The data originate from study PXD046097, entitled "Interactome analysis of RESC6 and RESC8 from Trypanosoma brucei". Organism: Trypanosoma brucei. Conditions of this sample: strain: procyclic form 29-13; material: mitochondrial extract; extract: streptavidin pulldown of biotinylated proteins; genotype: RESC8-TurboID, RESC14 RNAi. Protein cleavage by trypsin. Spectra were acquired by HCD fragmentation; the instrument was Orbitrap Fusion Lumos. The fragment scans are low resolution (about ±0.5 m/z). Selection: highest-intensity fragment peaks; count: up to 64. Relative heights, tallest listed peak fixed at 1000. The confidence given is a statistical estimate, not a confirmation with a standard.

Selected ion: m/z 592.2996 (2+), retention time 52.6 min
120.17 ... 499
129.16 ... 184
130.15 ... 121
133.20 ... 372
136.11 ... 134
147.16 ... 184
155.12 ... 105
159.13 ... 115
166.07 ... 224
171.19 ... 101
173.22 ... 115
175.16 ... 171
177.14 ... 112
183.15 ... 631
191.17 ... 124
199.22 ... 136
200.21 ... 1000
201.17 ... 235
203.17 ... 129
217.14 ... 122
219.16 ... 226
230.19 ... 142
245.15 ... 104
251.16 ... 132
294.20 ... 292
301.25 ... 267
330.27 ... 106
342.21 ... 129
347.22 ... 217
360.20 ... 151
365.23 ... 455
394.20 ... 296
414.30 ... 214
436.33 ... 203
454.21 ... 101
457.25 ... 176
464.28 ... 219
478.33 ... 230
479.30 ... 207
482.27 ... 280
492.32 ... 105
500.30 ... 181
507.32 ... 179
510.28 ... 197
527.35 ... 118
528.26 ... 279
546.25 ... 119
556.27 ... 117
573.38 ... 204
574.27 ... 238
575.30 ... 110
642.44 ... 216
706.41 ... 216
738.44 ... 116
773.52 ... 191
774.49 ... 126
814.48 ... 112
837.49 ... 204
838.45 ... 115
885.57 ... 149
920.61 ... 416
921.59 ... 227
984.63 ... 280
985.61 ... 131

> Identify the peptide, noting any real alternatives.
AQFMDIIAM[Oxidation]K [0.99]

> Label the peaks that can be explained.
ion	m/z
immonium F	120.17
y1-H2O	129.16
y1	147.16
b2-NH3	183.15
b2	200.21
y2	294.20
b3-NH3	330.27
b3	347.22
y3	365.23
y4 or b4	478.33
y6 or b6	706.41
y7	837.49
y7 isotope	838.45
y8	984.63
y8 isotope	985.61

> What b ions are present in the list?
b2 and b3.

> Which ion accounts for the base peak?
Ion: b2. m/z: 200.21. Corresponds to the first 2 residues (AQ), charge 1+.